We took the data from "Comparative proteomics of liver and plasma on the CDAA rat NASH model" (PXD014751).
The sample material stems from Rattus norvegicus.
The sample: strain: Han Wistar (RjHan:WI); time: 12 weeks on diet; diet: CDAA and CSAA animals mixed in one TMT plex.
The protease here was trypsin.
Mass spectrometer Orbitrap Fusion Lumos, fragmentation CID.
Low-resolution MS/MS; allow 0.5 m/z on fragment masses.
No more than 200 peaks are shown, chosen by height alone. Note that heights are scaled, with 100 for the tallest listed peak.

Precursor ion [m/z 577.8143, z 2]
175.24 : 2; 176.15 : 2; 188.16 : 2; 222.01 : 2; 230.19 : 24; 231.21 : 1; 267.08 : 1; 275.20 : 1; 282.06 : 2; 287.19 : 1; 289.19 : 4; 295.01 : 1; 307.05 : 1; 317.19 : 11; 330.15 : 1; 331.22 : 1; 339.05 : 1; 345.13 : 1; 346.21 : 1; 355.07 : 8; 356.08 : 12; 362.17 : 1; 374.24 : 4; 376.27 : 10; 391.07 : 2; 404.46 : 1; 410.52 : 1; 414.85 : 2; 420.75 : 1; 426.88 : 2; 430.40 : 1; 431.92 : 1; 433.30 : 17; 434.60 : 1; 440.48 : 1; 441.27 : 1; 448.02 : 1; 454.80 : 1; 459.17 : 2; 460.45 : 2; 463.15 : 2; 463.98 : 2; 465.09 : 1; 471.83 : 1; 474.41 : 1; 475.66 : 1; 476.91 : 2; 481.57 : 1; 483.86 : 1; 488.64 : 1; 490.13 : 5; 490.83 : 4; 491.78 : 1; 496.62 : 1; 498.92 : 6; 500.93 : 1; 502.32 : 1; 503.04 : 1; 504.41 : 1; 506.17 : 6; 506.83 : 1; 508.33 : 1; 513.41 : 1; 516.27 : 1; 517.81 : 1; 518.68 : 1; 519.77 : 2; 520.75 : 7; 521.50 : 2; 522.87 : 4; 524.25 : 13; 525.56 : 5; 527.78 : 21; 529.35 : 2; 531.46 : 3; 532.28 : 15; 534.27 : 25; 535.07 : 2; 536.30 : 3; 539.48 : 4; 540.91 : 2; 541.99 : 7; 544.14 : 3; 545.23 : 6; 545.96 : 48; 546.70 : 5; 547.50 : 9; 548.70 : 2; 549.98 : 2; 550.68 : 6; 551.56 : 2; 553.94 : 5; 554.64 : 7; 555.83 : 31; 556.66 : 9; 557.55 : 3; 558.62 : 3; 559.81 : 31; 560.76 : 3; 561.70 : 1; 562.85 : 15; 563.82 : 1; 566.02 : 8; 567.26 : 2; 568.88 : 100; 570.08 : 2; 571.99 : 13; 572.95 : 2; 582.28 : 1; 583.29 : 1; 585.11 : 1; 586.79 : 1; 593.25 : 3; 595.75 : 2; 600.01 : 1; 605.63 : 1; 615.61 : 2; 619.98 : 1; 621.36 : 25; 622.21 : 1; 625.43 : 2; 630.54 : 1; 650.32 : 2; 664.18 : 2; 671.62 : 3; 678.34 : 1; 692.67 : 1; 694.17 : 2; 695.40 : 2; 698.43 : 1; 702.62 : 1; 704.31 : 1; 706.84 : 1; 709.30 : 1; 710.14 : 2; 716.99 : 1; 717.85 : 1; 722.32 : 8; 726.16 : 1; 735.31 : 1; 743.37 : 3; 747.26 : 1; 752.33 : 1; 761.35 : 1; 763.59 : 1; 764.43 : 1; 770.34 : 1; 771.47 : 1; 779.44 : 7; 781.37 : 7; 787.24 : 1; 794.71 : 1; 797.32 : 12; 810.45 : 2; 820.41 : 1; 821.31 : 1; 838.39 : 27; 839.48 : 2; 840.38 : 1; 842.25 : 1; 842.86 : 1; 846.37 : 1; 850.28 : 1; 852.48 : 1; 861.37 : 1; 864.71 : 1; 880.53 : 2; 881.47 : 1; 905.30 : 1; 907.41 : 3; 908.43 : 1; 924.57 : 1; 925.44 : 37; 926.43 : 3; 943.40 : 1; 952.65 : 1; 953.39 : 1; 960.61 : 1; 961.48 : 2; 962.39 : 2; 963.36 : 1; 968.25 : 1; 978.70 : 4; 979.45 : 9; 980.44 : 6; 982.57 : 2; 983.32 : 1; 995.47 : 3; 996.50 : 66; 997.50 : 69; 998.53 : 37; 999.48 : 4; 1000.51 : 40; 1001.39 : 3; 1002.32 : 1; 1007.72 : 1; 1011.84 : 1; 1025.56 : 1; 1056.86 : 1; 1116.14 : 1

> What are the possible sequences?
(+229.16)-SGC(+57.02)STGK(+229.16)
Match confidence: 95%
Alternatives: -

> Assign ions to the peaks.
376.27 = y1; 433.30 = y2; 621.36 = y4; 781.37 = y5; 838.39 = y6; 317.19 = b1; 374.24 = b2; 722.32 = b5; 779.44 = b6; 356.08 = b2-H2O; 289.19 = a1; 506.17 = a3; 593.25 = a4; 534.27 = b3 or y3; 568.88 = parent-H2O²⁺; 622.21 = y4 isotope; 839.48 = y6 isotope

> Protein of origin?
DDB1- and CUL4-associated factor 11 (Dcaf11, Q5M9G8), residues 458 to 464.